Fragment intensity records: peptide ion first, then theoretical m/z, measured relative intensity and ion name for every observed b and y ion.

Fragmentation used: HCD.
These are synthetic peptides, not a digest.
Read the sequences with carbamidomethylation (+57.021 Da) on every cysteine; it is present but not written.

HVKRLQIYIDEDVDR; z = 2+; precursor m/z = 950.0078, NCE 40
(175.119 100) (y1)
(389.214 60) (y3)
(633.284 39) (y5)
(237.135 35) (b2)
(1266.732 27) (b10)
(1510.801 19) (b12)
(1024.458 12) (y8)
(290.146 10) (y2)
(504.241 10) (y4)
(1724.897 9) (b14)
(1137.542 9) (y9)
(762.473 9) (b6)
(521.331 9) (b4)
(1265.601 8) (y10)
(519.814 7) (b8²⁺)
(1038.621 6) (b8)
(633.870 5) (b10²⁺)
(438.282 5) (b7²⁺)
(634.415 5) (b5)
(861.395 4) (y7)
(748.311 4) (y6)

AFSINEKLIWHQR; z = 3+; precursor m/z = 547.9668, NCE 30
(712.394 100) (y11²⁺)
(219.113 30) (b2)
(175.119 26) (y1)
(626.316 24) (y4)
(612.336 21) (y9²⁺)
(852.484 16) (y6)
(739.400 15) (y5)
(440.236 15) (y3)
(668.878 14) (y10²⁺)
(785.928 12) (y12²⁺)
(303.178 10) (y2)
(533.272 7) (b5)
(490.793 6) (y7²⁺)
(1223.664 6) (y9)

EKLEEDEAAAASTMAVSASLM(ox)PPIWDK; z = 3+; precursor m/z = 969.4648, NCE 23
(755.409 100) (y6)
(902.444 30) (y7)
(1260.629 29) (y11)
(774.348 27) (b15²⁺)
(1102.560 26) (y9)
(1173.597 19) (y10)
(448.219 15) (y3)
(262.140 12) (y2)
(1086.495 12) (b10)
(738.830 11) (b14²⁺)
(1076.493 11) (b21²⁺)
(1157.532 10) (b11)
(823.883 10) (b16²⁺)
(1359.698 9) (y12)
(147.113 9) (y1)
(1646.758 9) (b16)
(1430.735 8) (y13)
(867.399 7) (b17²⁺)
(875.431 5) (y16²⁺)
(500.271 5) (b4)

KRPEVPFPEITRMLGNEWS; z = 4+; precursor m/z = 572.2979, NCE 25
(665.688 100) (b17³⁺)
(998.028 32) (b17²⁺)
(427.748 30) (b7²⁺)
(106.050 27) (y1)
(622.673 16) (b16³⁺)
(847.974 13) (b14²⁺)
(854.488 12) (b7)
(292.129 11) (y2)
(727.714 11) (b18³⁺)
(933.506 9) (b16²⁺)
(540.795 7) (b9²⁺)
(354.214 7) (b6²⁺)
(597.338 7) (b10²⁺)
(610.367 6) (b5)
(565.652 6) (b14³⁺)
(305.687 4) (b5²⁺)
(791.432 4) (b13²⁺)
(476.274 4) (b8²⁺)
(716.848 4) (y12²⁺)
(584.659 4) (b15³⁺)
(876.485 3) (b15²⁺)
(725.912 3) (b12²⁺)
(484.277 2) (b12³⁺)
(647.861 2) (b11²⁺)